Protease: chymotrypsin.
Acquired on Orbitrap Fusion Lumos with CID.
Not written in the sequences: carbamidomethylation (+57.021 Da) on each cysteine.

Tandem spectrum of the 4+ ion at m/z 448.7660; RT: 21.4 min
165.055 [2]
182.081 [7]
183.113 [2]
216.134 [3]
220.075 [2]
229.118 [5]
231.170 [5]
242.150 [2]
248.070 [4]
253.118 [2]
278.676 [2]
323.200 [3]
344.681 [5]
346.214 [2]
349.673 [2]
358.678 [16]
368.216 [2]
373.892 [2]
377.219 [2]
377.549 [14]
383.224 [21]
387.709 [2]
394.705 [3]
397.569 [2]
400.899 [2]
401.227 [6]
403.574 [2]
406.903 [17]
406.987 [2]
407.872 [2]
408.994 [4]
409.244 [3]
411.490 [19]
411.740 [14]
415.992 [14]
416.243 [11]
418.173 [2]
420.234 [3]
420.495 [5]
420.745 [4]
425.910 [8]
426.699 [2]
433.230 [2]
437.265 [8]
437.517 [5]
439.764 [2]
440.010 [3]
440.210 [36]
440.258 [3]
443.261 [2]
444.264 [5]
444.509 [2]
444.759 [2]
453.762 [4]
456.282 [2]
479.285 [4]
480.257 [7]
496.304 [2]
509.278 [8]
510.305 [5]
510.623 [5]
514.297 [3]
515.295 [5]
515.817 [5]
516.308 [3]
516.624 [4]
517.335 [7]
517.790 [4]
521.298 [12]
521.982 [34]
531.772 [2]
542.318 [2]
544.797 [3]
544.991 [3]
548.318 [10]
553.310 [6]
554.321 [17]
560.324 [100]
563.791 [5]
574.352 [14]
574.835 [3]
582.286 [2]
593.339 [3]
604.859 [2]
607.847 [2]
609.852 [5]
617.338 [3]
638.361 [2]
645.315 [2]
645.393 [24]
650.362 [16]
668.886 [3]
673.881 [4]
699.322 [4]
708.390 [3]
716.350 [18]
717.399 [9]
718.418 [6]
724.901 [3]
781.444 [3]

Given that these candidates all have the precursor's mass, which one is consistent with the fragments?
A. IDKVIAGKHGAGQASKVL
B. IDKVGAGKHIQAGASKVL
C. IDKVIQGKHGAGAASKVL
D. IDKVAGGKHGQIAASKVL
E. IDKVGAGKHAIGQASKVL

B = IDKVGAGKHIQAGASKVL. Totals of matched b and y ions: 21 for A, 26 for B, 21 for C, 19 for D and 22 for E.

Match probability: 99%
Interpreted peaks: y17^3 = 560.32, y16^3 = 521.98, y7 = 645.39, b11^3 = 383.22, b12^3 = 406.90, b17^3 = 554.32, y6 = 574.35, b16^3 = 521.30, b15^2 = 717.40, b13^3 = 425.91, y5 = 517.34, y15^2 = 718.42, b10^2 = 510.31, precursor-H2O^4 = 444.26, y2 = 231.17, b12^2 = 609.85, b2 = 229.12, y17^4 = 420.50, b9^2 = 453.76, b14^2 = 673.88, y15^3 = 479.29, y17^4 isotope = 420.75, y14^2 = 668.89, y7^2 = 323.20, b15-H2O^2 = 708.39, internal SK = 216.13, b16^2 = 781.44, precursor-NH3^4 = 444.51, y12^2 = 604.86, b9-H2O^2 = 444.76, internal IQ = 242.15, b13^2 = 638.36, b4 = 456.28, y6-H2O^2 = 278.68, y12^3 = 403.57